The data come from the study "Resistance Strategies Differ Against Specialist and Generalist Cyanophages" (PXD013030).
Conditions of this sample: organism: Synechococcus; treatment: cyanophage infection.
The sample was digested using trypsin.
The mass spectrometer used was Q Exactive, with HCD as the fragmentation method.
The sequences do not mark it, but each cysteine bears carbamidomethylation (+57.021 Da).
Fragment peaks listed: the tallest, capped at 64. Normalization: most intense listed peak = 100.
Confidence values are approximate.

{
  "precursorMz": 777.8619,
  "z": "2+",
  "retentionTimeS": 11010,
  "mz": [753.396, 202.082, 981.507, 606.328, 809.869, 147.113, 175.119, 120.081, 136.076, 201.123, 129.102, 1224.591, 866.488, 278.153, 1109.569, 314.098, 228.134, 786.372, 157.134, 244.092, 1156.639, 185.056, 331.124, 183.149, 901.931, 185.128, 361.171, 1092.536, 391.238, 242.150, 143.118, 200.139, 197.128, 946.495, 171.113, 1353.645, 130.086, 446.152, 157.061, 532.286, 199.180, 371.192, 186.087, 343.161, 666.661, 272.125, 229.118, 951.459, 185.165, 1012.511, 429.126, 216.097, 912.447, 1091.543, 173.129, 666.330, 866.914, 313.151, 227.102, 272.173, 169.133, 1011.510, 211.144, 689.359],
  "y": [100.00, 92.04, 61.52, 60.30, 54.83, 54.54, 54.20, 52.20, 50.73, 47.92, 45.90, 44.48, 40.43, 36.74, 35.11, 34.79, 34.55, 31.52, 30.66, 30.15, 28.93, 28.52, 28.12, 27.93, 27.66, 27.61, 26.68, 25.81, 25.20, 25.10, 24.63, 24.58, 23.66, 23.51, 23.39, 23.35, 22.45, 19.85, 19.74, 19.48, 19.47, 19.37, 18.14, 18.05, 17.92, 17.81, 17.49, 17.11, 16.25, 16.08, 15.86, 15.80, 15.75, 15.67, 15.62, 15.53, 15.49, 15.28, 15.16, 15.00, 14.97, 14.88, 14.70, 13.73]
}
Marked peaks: y1 +K (147.113); y2 +M (278.153); y3 +L (391.238); y5 +SQ (606.328); y6 +F (753.396); y7 +I (866.488); y8 +D (981.507); y9 +Q (1109.569); y10 +D (1224.591); y11 +E (1353.645); b2 +SN (202.082); b3 +E (331.124); b4 +D (446.152); y1-H2O (129.102); y1-NH3 (130.086); y9-NH3 (1092.536); b2-NH3 (185.056); b3-NH3 (314.098); b4-NH3 (429.126); internal DI-CO (201.123); internal SQ (216.097); internal DI (229.118); internal QL (242.150); internal NE (244.092); Imm-F (120.081)
Likeliest peptide: SNEDQDIFSQLMK - 99%
Modifications: none
Molecular formula: C65H103N17O25S
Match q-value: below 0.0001
Likely also present: GDVVFDQEGQVPLGSINEAISR/3 at m/z 777.39, with y1 (175.119); b3 (272.125); b4 (371.192); y6 (689.359); y9 (946.495); y11 (1156.639)